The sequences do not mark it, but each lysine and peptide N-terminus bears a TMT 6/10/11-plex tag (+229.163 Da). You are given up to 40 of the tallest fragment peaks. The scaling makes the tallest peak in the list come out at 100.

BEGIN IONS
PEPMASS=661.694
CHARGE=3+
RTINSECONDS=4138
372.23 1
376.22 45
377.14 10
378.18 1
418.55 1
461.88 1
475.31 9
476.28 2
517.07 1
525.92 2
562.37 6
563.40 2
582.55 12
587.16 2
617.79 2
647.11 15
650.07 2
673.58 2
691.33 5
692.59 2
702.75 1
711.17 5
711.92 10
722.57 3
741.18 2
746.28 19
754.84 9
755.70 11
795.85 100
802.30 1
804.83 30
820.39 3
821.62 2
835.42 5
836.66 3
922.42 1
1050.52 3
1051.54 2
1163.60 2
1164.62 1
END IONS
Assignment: YEEALSQLEESVK (99%)
Mods: only the fixed ones
Molecular formula: C82[13C]8H145N17[15N]2O30
Monoisotopic mass: 1982.0614 Da
Share of listed intensity explained: 84%
Cleavages seen: 9 of 12
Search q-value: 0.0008
Protein match: ATP-dependent RNA helicase DDX51 (DDX51, Q8N8A6)
Location: 646-658
Residues the ladder does not order: E2-L5
Peak assignments:
m/z 376.22: y_1
m/z 377.14: y_1+i
m/z 475.31: y_2
m/z 476.28: y_2+i
m/z 525.92: b_7^2
m/z 562.37: y_3
m/z 563.40: y_3+i
m/z 582.55: b_8^2
m/z 647.11: b_9^2
m/z 691.33: y_4
m/z 746.28: b_11-H2O^2 or b_11-NH3^2
m/z 754.84: b_11^2
m/z 795.85: y_12^2
m/z 804.83: b_12^2
m/z 820.39: y_5
m/z 835.42: b_5
m/z 922.42: b_6
m/z 1050.52: b_7
m/z 1051.54: b_7+i
m/z 1163.60: b_8
m/z 1164.62: b_8+i

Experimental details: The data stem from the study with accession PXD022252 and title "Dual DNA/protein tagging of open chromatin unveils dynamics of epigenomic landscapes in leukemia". Sample organism: Homo sapiens. Sample details: material: nuclear lysate; extract: streptavidin enrichment of biotin-tagged chromatin proteins. Proteins were proteolysed with trypsin. Setup: LTQ Orbitrap, CID. MS2 resolution: low (0.5 m/z tolerance).